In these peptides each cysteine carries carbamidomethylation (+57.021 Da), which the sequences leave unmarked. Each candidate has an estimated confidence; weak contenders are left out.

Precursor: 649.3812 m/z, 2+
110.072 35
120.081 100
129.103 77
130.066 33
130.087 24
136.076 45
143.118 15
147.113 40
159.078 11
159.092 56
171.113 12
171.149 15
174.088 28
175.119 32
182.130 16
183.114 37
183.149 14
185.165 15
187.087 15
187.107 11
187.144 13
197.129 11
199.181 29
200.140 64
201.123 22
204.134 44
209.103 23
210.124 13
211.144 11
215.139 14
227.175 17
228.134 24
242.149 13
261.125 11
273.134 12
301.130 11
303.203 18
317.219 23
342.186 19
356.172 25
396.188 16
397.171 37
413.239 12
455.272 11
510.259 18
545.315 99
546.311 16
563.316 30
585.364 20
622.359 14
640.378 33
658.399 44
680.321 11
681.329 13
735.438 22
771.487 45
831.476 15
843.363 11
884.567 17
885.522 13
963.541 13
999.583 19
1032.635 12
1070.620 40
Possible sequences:
- QVADIILPMIGK (prob. 99%)
Calculated monoisotopic mass: 1296.7475 Da; Matched intensity: 54%; Backbone bonds with an ion: 9 of 11; Protein: Huntingtin (htt, O42269); Position in protein: 1583-1594; Organism: Danio rerio; Stretches of unproven order: Q1-V2, P8-M9
What each peak is: 129.10 [y1-H2O]; 130.09 [y1-NH3]; 143.12 [int VA-CO]; 147.11 [y1]; 171.11 [int VA]; 183.15 [int LP-CO]; 187.11 [y2-NH3]; 199.18 [int II-CO]; 200.14 [a2]; 204.13 [y2]; 210.12 [b2-H2O]; 211.14 [int LP]; 227.18 [int II]; 228.13 [b2]; 317.22 [y3]; 342.19 [int LPM]; 396.19 [b4-H2O]; 397.17 [b4-NH3]; 413.24 [int ADII]; 455.27 [int ILPM]; 510.26 [b5-NH3]; 545.32 [y5]; 622.36 [b6-H2O]; 640.38 [b6]; 658.40 [y6]; 735.44 [b7-H2O]; 771.49 [y7]; 884.57 [y8]; 963.54 [b9-H2O]; 999.58 [y9]; 1070.62 [y10]

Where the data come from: The biological source of the sample is Danio rerio. The sample was digested using trypsin. Spectra from Q Exactive HF, fragmentation method HCD.